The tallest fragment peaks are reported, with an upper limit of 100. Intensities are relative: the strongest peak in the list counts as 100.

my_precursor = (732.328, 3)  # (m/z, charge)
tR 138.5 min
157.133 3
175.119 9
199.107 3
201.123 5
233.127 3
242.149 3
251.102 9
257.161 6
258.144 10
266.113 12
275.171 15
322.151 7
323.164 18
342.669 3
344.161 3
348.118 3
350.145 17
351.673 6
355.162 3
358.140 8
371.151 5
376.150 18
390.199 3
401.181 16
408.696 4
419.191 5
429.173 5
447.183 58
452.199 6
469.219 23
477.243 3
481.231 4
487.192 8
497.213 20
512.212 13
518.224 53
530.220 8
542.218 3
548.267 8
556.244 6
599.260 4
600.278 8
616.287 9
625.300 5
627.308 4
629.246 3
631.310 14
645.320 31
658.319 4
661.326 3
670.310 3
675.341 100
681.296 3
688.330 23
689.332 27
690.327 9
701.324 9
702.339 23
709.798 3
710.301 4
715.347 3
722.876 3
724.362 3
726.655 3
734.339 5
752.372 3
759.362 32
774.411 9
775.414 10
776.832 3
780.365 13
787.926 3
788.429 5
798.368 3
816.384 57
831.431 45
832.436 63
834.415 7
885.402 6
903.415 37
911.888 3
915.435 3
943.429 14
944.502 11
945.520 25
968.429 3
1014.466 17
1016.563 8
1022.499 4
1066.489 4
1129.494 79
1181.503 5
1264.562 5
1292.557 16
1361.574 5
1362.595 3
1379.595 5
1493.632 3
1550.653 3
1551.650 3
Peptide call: (pyro)-QGPYTLHYADYSGGGPTGDQK, probability 99%
Mods: cyclisation to pyroglutamate on the N-terminus
Calculated mass: 2193.9603 Da
Explained intensity: 43%
Bonds covered: 16 of 20
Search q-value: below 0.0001
Order not shown by the fragments: Q1-P3, T17-G18, Q20-K21
Ion assignments: b10 1129.494, y9 816.384, y10 903.415, y8 759.362, y6 645.320, y7 702.339, y6^2 323.164, b9 1014.466, a4 401.181, b11 1292.557, y2 275.171, b8 943.429, b7 780.365, b5-18 512.212, b3 266.113, y2-17 258.144, HYAD internal 487.192, y5 548.267, b5 530.220, y7^2 351.673, y2-18 257.161, y10-18 885.402, b10-18^2 556.244, a11 1264.562, b12 1379.595, GPYT internal 419.191, y12 1181.503, b4 429.173, b6-18 625.300, b12-18 1361.574, y9^2 408.696, y6-18 627.308, b13-17^2 710.301, b14 1493.632, a7 752.372, y3 390.199, precursor-17^3 726.655, y9-18 798.368, a8 915.435, b12-18^2 681.296, y15^2 776.832, b15+i 1551.650, y7-18^2 342.669, b13-18^2 709.798, b15 1550.653

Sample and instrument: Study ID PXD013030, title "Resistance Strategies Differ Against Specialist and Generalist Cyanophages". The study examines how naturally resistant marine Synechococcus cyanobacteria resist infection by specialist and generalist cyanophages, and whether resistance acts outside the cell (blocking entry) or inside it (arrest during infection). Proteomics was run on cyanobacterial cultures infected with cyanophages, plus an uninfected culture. Recorded for this sample: organism: Synechococcus; treatment: uninfected. The protease here was trypsin. Fragmentation by HCD; spectra measured on Q Exactive.